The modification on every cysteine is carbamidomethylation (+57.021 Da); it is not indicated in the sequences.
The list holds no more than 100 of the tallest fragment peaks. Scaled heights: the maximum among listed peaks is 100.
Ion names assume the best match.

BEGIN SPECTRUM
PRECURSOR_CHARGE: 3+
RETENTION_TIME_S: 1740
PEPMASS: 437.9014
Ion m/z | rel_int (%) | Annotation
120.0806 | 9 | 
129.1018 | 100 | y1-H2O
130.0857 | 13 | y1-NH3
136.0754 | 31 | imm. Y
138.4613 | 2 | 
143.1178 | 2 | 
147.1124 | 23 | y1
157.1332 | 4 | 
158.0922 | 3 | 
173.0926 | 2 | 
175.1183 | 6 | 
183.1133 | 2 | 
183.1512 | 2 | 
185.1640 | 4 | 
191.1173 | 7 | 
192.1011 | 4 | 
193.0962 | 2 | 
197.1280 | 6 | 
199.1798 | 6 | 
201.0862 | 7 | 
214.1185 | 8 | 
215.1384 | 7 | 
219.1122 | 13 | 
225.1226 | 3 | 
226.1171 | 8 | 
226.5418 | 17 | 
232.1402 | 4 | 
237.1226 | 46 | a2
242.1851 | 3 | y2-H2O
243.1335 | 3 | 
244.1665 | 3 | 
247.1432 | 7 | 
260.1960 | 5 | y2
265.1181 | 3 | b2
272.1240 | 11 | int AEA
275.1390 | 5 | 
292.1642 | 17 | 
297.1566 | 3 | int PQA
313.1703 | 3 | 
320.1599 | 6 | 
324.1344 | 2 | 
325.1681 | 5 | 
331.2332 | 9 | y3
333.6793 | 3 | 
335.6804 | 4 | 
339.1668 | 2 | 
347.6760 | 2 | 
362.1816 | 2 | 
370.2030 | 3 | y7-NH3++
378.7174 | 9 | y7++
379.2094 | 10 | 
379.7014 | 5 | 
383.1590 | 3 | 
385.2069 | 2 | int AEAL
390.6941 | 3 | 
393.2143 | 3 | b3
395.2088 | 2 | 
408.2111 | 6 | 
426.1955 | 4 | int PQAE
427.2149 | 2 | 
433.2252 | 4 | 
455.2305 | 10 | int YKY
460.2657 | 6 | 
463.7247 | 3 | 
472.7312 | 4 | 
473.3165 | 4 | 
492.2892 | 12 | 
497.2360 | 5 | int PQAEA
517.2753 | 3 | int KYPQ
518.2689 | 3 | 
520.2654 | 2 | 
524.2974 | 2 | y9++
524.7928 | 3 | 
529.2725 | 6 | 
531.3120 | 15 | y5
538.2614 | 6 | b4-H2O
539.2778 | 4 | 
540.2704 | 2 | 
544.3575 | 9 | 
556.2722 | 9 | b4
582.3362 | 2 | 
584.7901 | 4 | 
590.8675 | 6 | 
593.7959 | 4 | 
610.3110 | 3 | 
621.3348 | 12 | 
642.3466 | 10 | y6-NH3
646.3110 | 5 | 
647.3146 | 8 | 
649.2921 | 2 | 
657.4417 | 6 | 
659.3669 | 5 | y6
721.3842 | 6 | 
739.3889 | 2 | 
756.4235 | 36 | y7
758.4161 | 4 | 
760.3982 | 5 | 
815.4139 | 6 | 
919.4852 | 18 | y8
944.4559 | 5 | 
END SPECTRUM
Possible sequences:
1) TYKYPQAEALK (confidence 99%)
PTMs: none
Chemical formula: C61H94N14O18
Theoretical neutral mass: 1310.6871 Da
Mass error: -3.6 ppm
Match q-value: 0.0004
Source protein: Transglutaminase-like enzyme, predicted cysteine protease (Ferpe_2004, H9UEV9)
Organism: Fervidobacterium pennivorans
Order taken from the database: T1-Y2, A7-E8
Probable second peptide in the scan: KELEGHELFGR/3 at m/z 438.90, with y1 175.1183, y2 232.1402, y3 379.2094, y4 492.2892, y5 621.3348, y7 815.4139, y8 944.4559

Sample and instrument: The sample is from Fervidobacterium pennivorans DSM 9078. Sample details: strain: DSM 9078; genome: CP003260. Protease: trypsin. Recorded on Orbitrap Exploris 480.